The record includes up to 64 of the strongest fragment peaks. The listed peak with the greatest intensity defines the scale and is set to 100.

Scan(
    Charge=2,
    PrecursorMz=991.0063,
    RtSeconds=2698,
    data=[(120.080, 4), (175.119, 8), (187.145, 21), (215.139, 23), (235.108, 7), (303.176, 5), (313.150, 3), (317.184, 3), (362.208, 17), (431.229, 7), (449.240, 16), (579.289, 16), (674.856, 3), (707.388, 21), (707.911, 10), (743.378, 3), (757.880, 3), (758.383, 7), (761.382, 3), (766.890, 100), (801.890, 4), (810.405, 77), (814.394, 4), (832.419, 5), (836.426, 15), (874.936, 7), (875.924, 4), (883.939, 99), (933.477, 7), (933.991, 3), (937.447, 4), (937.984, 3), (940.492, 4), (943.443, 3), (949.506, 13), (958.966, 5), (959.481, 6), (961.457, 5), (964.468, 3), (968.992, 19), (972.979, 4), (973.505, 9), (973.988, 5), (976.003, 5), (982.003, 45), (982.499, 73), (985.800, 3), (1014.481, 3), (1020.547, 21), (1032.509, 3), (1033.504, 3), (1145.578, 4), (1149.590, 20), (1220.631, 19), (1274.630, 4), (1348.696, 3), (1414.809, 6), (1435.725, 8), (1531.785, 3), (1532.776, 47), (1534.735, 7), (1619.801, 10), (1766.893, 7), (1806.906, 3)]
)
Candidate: TIFSPSQAEALEKEFQR (prob. 99%)
Chemical formula: C88H137N23O29
Theoretical neutral mass: 1979.9953 Da
Precursor mass error: +1.4 ppm
Explained intensity: 88%
Bond coverage: 16 of 16
Observed mass: 1979.998 Da
Order taken from the database: none
Peak identities:
mz,ion
175.119,y1
303.176,y2
579.289,y4
707.388,y5
836.426,y6
949.506,y7
1020.547,y8
1149.590,y9
1220.631,y10
1348.696,y11
674.856,y11++
1435.725,y12
1532.776,y13
766.890,y13++
1619.801,y14
810.405,y14++
1766.893,y15
883.939,y15++
940.492,y16++
215.139,b2
362.208,b3
449.240,b4
761.382,b7
832.419,b8
961.457,b9
1032.509,b10
1145.578,b11
1274.630,b12
1531.785,b14
1806.906,b16
758.383,y13-NH3++
801.890,y14-NH3++
874.936,y15-H2O++
431.229,b4-H2O
743.378,b7-H2O
943.443,b9-H2O
1014.481,b10-H2O
757.880,b14-NH3++
187.145,a2
982.003,p-H2O++
982.499,p-NH3++
235.108,FS internal
313.150,PSQ internal
120.080,imm F
1033.504,b10 13C

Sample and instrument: MS/MS fragmentation: HCD. Material: synthetic peptides.